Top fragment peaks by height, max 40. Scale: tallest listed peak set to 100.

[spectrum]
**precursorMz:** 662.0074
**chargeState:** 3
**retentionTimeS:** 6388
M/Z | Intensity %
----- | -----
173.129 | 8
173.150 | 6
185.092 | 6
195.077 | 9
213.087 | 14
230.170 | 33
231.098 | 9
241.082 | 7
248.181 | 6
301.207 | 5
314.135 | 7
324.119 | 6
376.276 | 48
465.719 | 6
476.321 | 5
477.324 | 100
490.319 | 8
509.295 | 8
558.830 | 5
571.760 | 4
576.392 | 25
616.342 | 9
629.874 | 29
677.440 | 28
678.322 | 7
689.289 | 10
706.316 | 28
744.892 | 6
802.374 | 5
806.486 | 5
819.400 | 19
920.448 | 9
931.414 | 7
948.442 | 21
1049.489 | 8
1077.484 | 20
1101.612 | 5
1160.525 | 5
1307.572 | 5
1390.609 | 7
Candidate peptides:
* QERYEIEETETVTK[TMT6plex]	99%
Elemental formula: C82[13C]4H139N20[15N]O32
Calculated monoisotopic mass: 1983.0000 Da
Intensity explained: 76%
Bonds covered: 9 of 13
Protein match: Caldesmon (CALD1, Q05682)
Labelled peaks: 213.087 = internal-ET-H2O; 230.170 = whole tag; 231.098 = internal-ET; 241.082 = b_2-NH3; 376.276 = y_1; 465.719 = b_7-H2O²⁺; 477.324 = y_2; 576.392 = y_3; 677.440 = y_4; 678.322 = a_5; 689.289 = b_5-NH3; 706.316 = b_5; 802.374 = b_6-NH3; 806.486 = y_5; 819.400 = b_6; 920.448 = a_7; 931.414 = b_7-NH3; 948.442 = b_7; 1049.489 = a_8; 1077.484 = b_8; 1160.525 = b_9-H2O; 1307.572 = b_10; 1390.609 = b_11-H2O

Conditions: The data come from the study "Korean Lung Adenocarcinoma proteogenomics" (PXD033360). Species sampled: Homo sapiens. Cleaved with trypsin. Mass spectrometer Q Exactive, fragmentation HCD.